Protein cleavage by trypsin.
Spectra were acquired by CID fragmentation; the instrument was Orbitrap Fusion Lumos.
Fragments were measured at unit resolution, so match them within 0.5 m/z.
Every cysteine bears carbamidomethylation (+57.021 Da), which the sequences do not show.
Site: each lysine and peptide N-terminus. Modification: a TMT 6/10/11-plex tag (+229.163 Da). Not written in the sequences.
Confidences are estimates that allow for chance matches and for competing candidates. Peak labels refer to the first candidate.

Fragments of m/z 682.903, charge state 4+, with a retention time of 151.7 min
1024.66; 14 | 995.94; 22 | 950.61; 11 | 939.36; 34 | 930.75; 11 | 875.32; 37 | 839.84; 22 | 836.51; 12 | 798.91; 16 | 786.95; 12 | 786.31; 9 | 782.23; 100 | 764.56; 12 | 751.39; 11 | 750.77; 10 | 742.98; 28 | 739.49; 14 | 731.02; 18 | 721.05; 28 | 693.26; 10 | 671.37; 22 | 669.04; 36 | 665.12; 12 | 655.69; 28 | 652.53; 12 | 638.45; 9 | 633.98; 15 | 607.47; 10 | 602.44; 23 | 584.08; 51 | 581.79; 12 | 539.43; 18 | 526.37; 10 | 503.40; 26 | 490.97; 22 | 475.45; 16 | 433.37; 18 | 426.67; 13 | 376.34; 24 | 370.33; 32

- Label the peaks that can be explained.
  370.33 is b5++ | 376.34 is y1 | 490.97 is b7++ | 503.40 is b3 | 526.37 is b8++ | 539.43 is y2 | 584.08 is b9++ | 602.44 is b4 | 652.53 is y3 | 739.49 is b5 | 782.23 is y9++ | 839.84 is y10++ | 875.32 is y11++ | 939.36 is y12++ | 995.94 is y13++

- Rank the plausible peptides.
  GSEVHLQADPTKLELLYK [very high]

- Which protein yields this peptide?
  Pre-mRNA-splicing factor SLU7 (SLU7, O95391), residues 338 to 355.